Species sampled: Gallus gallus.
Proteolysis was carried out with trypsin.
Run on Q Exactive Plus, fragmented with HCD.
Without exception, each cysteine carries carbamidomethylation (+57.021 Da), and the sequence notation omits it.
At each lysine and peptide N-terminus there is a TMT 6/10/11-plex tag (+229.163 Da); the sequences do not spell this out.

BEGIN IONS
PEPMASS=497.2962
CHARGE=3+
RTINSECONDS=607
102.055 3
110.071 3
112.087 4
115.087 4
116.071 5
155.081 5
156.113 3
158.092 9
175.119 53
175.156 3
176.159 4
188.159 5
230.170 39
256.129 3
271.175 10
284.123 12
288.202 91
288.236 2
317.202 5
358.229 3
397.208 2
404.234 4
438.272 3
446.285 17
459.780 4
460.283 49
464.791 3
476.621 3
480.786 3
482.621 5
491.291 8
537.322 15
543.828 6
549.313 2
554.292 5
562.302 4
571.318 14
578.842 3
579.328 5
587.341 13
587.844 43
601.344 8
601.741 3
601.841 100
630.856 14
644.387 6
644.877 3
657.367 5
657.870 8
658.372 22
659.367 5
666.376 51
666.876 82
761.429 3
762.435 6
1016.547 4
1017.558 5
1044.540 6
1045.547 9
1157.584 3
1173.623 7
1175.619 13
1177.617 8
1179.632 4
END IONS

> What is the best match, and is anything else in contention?
* SSGTKPGEIR [99%]

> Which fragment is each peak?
{"102.055": "imm. E", "112.087": "imm. R-NH3", "155.081": "internal PG", "158.092": "y(1)-NH3", "175.119": "y(1)", "230.170": "whole tag", "271.175": "y(2)-NH3", "284.123": "internal PGE", "288.202": "y(2)", "317.202": "b(1)", "397.208": "internal PGEI", "404.234": "b(2)", "460.283": "b(5)++", "464.791": "y(6)++", "491.291": "precursor-H2O+++", "537.322": "b(7)++", "543.828": "y(8)++", "554.292": "y(5)-NH3", "562.302": "b(4)", "571.318": "y(5)", "587.341": "y(9)++", "601.841": "b(8)++"}

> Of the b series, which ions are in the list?
b1, b2, b4, b5, b7 and b8.